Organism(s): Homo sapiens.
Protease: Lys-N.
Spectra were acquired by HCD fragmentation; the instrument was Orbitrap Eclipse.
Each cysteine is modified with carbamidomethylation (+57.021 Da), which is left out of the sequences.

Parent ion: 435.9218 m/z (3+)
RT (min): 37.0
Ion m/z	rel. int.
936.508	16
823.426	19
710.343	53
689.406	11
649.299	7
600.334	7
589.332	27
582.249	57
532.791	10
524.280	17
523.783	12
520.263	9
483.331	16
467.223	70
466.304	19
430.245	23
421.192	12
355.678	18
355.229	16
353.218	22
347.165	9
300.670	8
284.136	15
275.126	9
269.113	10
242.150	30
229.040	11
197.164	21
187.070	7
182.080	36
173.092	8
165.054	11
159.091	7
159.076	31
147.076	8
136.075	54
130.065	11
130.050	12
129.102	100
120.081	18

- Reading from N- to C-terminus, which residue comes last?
  Glutamate, written E.

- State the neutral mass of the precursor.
  1304.744 Da, obtained as 3 × (m/z − 1.00728).

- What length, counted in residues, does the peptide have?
  Its length is 10 residues.

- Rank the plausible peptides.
  KLQLIKDYRE (0.99)

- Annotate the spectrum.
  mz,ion
467.223,y3+
582.249,y4+
710.343,y5+
355.678,y5++
823.426,y6+
936.508,y7+
532.791,y8++
589.332,y9++
483.331,b4+
130.050,y1-H2O+
347.165,y5-NH3++
523.783,y8-H2O++
524.280,y8-NH3++
353.218,b3-NH3+
466.304,b4-NH3+
430.245,precursor-NH3+++
242.150,LQ internal
136.075,Y immonium